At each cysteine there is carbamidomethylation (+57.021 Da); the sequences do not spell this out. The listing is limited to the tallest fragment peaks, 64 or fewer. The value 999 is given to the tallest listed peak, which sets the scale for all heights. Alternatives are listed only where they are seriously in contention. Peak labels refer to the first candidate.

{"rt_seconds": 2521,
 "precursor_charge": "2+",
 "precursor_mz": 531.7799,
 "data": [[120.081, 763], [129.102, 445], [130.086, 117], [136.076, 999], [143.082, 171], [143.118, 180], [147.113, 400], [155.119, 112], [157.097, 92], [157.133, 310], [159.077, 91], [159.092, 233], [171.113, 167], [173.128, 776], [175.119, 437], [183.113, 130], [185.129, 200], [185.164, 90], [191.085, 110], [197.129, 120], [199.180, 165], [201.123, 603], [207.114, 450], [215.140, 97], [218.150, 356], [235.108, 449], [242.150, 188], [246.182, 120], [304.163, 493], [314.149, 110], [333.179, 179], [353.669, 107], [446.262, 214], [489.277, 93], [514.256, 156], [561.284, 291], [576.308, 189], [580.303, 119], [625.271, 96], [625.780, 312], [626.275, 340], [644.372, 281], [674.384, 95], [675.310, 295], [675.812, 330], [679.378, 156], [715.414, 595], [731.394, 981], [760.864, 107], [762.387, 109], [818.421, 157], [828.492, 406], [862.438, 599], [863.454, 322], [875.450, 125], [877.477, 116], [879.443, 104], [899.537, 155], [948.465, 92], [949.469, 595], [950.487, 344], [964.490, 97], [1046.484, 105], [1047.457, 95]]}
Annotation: nothing assigned
Top hit: not identified

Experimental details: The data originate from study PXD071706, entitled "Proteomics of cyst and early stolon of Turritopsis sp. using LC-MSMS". Recorded for this sample: organism: Turritopsis sp; material: early stolon; treatment: mechanical injury. Cleavage enzyme: trypsin. Spectra from LTQ Orbitrap, fragmentation method HCD.